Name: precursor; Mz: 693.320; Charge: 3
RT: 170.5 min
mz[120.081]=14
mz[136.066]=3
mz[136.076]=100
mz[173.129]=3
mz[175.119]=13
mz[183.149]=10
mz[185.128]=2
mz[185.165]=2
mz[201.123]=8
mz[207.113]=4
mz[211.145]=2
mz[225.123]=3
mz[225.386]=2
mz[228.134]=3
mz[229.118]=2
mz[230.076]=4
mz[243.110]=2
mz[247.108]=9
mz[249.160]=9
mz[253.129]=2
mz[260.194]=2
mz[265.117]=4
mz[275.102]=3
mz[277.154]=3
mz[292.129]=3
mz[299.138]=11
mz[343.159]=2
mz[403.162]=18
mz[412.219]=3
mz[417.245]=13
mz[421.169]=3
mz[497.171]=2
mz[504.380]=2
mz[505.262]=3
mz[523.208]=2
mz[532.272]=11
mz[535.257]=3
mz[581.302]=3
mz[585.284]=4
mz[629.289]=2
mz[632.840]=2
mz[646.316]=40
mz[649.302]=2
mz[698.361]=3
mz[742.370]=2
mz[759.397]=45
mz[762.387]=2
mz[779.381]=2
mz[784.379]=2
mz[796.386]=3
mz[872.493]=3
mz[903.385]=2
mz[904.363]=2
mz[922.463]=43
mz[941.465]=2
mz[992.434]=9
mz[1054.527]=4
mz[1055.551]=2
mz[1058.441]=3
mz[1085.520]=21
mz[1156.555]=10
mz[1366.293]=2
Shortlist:
#1 EYQLNDSAAYYLNDLER with an M+1 precursor (fairly high, 90%)
Elemental formula: C91H133N23O33; Monoisotopic mass: 2075.9436 Da; Cleavages seen: 9 of 16; Taxon: Homo sapiens; Neutral mass: 2076.938 Da (M+1 peak)
Identified fragments: 136.076 = immonium Y | 175.119 = y1 | 201.123 = internal DL-CO | 228.134 = internal LN | 229.118 = internal DL | 230.076 = internal ND | 249.160 = internal YL-CO | 265.117 = a2 | 275.102 = b2-H2O | 277.154 = internal YL | 292.129 = internal YQ | 343.159 = internal LND | 403.162 = b3-H2O | 417.245 = y3 | 421.169 = b3 | 532.272 = y4 | 629.289 = y5-NH3 | 646.316 = y5 | 649.302 = y11-NH3++ | 742.370 = y6-NH3 | 759.397 = y6 | 903.385 = b8-H2O | 904.363 = b8-NH3 | 922.463 = y7 | 992.434 = b9 | 1085.520 = y8 | 1156.555 = y9

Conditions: Source organism: Homo sapiens. Proteins were digested with trypsin. Method used for fragmentation: HCD.